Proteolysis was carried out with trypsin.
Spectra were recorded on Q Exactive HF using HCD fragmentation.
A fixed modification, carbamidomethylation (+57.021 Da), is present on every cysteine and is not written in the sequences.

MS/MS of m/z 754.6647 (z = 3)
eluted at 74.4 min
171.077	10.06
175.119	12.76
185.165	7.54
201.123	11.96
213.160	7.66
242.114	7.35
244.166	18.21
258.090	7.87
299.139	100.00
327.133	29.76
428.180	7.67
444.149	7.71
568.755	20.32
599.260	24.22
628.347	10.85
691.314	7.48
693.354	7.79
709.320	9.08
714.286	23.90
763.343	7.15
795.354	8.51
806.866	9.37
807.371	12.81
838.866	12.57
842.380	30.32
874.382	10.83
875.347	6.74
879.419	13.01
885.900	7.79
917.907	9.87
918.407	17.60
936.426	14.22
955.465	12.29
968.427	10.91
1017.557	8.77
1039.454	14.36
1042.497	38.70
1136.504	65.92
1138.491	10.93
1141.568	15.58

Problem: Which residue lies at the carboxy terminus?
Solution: R (arginine).

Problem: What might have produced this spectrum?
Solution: YYTSASGDEM(ox)VSLKDYCTR (90%)

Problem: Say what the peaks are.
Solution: 175.12 y1, 201.12 int. SL, 299.14 a2, 327.13 b2, 428.18 b3, 599.26 y4, 709.32 y11++, 714.29 y5, 795.35 y13++, 806.87 y14-CH4SO++, 807.37 y14-CH4SO++ isotope, 838.87 y14++, 842.38 y6, 874.38 y15++, 885.90 y16-CH4SO++, 917.91 y16++, 918.41 y16++ isotope, 936.43 y17-CH4SO++, 955.47 y7, 968.43 y17++, 1042.50 y8, 1141.57 y9

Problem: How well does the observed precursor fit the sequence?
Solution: Computed m/z 754.6612, giving +4.7 ppm error.

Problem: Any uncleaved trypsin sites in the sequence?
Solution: Cleavage was missed after K14, for a total of 1.